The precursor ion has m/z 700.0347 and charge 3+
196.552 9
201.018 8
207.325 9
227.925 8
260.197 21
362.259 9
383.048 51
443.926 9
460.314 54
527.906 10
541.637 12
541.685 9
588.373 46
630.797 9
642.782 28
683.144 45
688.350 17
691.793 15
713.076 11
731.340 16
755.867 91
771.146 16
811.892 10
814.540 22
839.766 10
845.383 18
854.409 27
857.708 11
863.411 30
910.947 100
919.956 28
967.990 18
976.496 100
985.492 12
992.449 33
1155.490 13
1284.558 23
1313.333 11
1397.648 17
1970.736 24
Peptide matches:
  VTQEC[Carbamidomethyl]LNFYELIQSLIK - 0.99
Molecular formula: C95H152N22O29S; Calculated monoisotopic mass: 2097.0816 Da; Error: +0.3 ppm; Bond coverage: 8 of 16; Species: Staphylococcus aureus; Order taken from the database: V1-L6, Y9-E10, S14-L15, I16-K17
Ions assigned: 260.197 is y2, 460.314 is y4, 588.373 is y5, 814.540 is y7, 731.340 is b6, 845.383 is b7, 992.449 is b8, 1284.558 is b10, 1397.648 is b11

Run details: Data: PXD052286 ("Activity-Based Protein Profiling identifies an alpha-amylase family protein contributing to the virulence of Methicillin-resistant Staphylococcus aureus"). The sample is from Staphylococcus aureus. Activity-based protein profiling was used to find active retaining glycosidases in methicillin-resistant Staphylococcus aureus as possible drug targets. Live USA300 JE2 cells were labelled with a cocktail of three biotinylated glycosidase probes or with DMSO vehicle, in three biological replicates, and the probe-bound proteins were enriched on streptavidin and identified by LC-MS/MS. Candidate enzymes were then tested by CRISPRi silencing for growth, biofilm formation and virulence. Experimental condition: strain: USA300 JE2; material: cells; medium: tryptic soy agar with 100 mM MgCl2; time: 24 h growth; extract: streptavidin enrichment of probe-labelled proteins. The proteins underwent trypsin digestion. Instrument: LTQ Orbitrap (fragmentation by CID).